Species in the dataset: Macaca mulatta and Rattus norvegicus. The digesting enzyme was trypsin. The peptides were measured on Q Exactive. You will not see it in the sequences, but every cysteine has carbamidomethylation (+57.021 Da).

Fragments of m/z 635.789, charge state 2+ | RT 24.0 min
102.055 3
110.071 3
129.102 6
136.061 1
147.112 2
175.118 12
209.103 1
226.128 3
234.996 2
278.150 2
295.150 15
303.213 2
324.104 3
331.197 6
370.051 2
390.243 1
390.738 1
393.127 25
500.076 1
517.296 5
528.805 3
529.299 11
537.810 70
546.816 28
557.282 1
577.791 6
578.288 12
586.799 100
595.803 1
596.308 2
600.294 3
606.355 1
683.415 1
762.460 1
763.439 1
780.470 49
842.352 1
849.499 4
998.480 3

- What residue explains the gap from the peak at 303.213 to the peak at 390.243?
  Spacing 87.030 -> serine (S), residue mass 87.032.

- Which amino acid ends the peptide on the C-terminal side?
  The residue is arginine (R).

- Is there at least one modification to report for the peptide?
  Yes - phosphorylation on S1 and phosphorylation on S3.

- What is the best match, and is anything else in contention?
  1. S(ph)RS(ph)PPPVSKR (0.99)

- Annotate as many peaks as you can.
  y1 = 175.118, b2-H3PO4 = 226.128, y2 = 303.213, b2 = 324.104, y3 = 390.243, y7²⁺ = 390.738, b3-H3PO4 = 393.127, precursor-H3PO4²⁺ = 586.799, int PPPVSK = 606.355, y6 = 683.415, y7-H2O = 762.460, y7-NH3 = 763.439, y7 = 780.470, y8-H3PO4 = 849.499, b9-H3PO4 = 998.480

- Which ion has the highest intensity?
  Peak m/z 586.799 -> precursor-H3PO4²⁺: the whole peptide after loss of phosphoric acid.

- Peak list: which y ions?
  y1, y2, y3, y6 and y7.

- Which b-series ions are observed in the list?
  b2.